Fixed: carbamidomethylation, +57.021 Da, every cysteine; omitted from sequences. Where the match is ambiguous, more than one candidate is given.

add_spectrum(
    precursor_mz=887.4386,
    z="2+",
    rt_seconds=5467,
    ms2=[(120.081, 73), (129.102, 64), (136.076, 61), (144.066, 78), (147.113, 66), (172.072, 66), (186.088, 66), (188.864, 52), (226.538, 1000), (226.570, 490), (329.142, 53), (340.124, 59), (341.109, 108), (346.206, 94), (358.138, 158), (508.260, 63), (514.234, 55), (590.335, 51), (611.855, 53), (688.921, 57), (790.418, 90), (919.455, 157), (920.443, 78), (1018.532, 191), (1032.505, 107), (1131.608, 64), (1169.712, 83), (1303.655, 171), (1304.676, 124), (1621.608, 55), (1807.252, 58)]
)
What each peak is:
y10	1018.532
y13	1303.655
b4	358.138
y9	919.455
b4-NH3	341.109
y4	346.206
y8	790.418
y1	147.113
b2	186.088
y11	1131.608
y1-H2O	129.102
b4-H2O	340.124
y6	590.335
Candidate: ANGDLGDIVEAEMLGAAK, probability 50% / ANGDIGDIVEAEMLGAAK, probability 50%
The I/L forms fit the peaks equally well.
Observed mass: 1772.863 Da

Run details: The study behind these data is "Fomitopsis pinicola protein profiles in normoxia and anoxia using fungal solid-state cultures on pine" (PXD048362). Sample: Fomitopsis pinicola. Digestion enzyme: trypsin. Measured on Orbitrap Exploris 480.